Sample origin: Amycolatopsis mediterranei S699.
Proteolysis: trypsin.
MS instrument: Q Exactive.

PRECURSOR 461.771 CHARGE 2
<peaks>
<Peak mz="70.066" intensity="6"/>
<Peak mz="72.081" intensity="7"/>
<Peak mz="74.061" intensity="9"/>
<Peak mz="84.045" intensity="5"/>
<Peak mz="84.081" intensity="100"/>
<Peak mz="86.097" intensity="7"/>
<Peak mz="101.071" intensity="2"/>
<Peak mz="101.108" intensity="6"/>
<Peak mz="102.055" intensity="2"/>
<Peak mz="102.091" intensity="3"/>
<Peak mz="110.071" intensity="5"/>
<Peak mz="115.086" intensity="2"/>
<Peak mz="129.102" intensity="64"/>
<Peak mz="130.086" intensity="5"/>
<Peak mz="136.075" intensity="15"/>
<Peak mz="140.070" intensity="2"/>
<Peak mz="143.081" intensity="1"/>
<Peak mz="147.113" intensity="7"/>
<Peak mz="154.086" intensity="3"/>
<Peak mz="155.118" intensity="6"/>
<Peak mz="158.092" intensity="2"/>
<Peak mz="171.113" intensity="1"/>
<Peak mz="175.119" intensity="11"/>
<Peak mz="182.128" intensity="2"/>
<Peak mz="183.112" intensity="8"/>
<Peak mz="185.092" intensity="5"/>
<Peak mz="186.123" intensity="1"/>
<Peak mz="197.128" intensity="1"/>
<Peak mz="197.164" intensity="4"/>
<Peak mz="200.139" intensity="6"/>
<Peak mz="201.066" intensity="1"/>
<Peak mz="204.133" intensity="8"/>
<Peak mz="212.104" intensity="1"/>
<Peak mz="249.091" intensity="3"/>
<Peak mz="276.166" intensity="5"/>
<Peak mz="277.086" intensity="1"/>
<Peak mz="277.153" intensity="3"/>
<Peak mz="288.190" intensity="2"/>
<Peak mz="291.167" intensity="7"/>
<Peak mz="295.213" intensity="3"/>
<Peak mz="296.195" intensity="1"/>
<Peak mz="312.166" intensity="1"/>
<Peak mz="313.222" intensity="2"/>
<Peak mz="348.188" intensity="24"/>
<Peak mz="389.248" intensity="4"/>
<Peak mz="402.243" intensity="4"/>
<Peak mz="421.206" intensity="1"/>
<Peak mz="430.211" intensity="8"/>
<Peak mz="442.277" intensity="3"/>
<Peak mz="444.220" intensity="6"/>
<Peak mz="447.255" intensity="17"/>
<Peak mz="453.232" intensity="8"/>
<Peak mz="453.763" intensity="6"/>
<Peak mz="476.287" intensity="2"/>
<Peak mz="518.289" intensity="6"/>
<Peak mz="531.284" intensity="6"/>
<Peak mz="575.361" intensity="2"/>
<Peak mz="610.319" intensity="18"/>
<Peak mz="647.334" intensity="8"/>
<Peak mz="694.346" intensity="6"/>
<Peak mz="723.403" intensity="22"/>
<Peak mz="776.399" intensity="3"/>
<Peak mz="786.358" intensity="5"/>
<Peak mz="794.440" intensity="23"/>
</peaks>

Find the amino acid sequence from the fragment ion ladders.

The neutral mass of the precursor (m/z 461.771, 2+) is 921.527 Da.

The y-ion series, read from the C-terminus, with a start of 19.018 (water plus a proton):
y1 147.113: +128.095 = K
y2 204.133: +57.020 = G
y3 291.167: +87.034 = S
y4 348.188: +57.021 = G
y5 447.255: +99.067 = V
y6 610.319: +163.064 = Y
y7 723.403: +113.084 = L/I
y8 794.440: +71.037 = A
From the final y ion to the full peptide (MH+): 128.09 = K

b ladder from the N-terminus, baseline proton = 1.007:
b2 200.139: +199.132 = a gap consistent with A + K
b3 313.222: +113.083 = L/I
b4 476.287: +163.065 = Y
b5 575.361: +99.074 = V

Peptide match KALYVGSGK; calc. mass 921.528 Da. These steps cannot tell L from I.

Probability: 0.99
Annotation:
147.113	y1
204.133	y2
291.167	y3
348.188	y4
447.255	y5
610.319	y6
723.403	y7
794.440	y8
200.139	b2
313.222	b3
476.287	b4
575.361	b5
129.102	y1-H2O
130.086	y1-NH3
186.123	y2-H2O
182.128	b2-H2O
183.112	b2-NH3
295.213	b3-H2O
296.195	b3-NH3
101.108	a1
72.081	V immonium
84.081	K-NH3 immonium
86.097	L/I immonium
136.075	Y immonium